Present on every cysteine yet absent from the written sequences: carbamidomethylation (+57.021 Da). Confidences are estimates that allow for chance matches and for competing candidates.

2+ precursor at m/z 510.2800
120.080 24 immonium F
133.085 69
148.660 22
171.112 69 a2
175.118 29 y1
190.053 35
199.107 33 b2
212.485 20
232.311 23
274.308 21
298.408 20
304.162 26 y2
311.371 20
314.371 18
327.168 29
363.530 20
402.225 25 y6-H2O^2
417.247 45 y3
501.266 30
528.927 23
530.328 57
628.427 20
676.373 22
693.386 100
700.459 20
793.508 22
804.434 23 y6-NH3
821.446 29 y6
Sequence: TPKEFLER (confidence 0.95)
Precursor mass error: +0.7 ppm
Bond coverage: 4 of 7
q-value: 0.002
Protein match: Interleukin-21 (Il21, Q9ES17)
Position in protein: 125-132
Protein's organism: Mus musculus
Neutral mass: 1018.545 Da

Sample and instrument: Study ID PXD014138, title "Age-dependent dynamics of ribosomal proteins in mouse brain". The sample material stems from Mus musculus. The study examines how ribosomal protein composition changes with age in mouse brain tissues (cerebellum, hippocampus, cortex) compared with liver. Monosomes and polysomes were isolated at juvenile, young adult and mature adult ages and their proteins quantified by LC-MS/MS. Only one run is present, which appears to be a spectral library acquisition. Proteolytic enzyme: trypsin. MS/MS acquired on Orbitrap Fusion.